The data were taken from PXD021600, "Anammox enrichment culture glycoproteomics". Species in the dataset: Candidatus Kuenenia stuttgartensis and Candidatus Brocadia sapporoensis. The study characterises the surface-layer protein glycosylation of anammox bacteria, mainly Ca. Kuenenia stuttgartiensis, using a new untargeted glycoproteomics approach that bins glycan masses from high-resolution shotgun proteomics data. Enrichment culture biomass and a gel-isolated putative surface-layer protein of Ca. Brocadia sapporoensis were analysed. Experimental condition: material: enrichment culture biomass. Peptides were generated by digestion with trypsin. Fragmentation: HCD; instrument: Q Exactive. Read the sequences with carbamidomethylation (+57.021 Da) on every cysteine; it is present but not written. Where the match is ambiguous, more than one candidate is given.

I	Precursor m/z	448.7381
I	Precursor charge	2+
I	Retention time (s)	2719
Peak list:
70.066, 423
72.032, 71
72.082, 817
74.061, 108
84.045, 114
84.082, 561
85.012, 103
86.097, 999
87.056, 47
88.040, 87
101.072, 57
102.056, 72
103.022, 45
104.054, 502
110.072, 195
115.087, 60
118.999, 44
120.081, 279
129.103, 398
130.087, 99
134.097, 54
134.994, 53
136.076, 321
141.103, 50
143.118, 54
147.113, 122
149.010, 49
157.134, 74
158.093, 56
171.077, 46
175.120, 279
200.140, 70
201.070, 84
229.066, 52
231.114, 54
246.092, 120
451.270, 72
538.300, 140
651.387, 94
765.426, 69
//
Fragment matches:
y1 175.120
y3 451.270
y4 538.300
y5 651.387
y6 765.426
b2 246.092
y1-NH3 158.093
b2-NH3 229.066
imm L/I 86.097
imm N 87.056
imm M 104.054
imm Y 136.076
Putative peptide: MNLSYIR
ID confidence: 0.99
Precursor mass error: +3.4 ppm; Bonds covered: 5 of 6; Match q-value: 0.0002; Precursor neutral mass: 895.462 Da; Order taken from the database: Y5-I6